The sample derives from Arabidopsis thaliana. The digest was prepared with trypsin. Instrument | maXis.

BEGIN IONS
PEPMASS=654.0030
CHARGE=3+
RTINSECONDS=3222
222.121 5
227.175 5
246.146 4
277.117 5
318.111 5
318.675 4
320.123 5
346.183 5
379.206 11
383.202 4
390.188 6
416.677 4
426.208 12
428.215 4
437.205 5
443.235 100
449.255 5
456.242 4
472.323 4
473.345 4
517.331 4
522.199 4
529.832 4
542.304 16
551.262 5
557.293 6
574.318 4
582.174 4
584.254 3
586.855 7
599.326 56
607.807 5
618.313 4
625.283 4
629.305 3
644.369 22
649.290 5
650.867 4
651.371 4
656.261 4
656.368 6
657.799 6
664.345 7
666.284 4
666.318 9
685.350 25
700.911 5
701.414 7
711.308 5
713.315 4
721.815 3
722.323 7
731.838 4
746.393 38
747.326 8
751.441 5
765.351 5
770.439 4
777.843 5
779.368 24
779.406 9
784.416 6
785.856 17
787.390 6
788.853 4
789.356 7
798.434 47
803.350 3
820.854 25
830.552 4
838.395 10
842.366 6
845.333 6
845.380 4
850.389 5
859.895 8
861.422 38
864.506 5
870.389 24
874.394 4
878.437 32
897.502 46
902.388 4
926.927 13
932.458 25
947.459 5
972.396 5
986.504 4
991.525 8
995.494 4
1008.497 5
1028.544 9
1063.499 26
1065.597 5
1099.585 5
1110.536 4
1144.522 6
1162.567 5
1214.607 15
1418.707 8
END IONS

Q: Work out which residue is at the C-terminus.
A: Arginine, symbol R.

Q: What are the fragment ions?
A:
- y4(2+), 222.121
- int. MAD, 318.111
- int. DFG, 320.123
- y3, 346.183
- y4-17, 426.208
- int. AIDQ, 428.215
- y4, 443.235
- b8(2+), 449.255
- int. DQIV, 456.242
- y5, 542.304
- b5, 557.293
- y6, 599.326
- b11(2+), 607.807
- b6, 685.350
- y7, 746.393
- a7, 770.439
- b7, 798.434
- y8, 861.422
- b8, 897.502
- y9, 932.458
- b9, 1028.544
- y10, 1063.499
- b10, 1099.585
- y11, 1162.567
- b11, 1214.607
- b13, 1418.707

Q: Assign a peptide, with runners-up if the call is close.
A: KEAIDQIVMADFGVPGNR
Assignment confidence: almost certain, 99%

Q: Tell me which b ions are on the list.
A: b5, b6, b7, b8, b9, b10, b11 and b13.

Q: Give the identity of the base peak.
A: The ion observed at m/z 443.235 is y4. It represents the last 4 residues (PGNR), charge 1+.

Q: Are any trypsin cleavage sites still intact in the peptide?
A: Uncut after K1; total 1.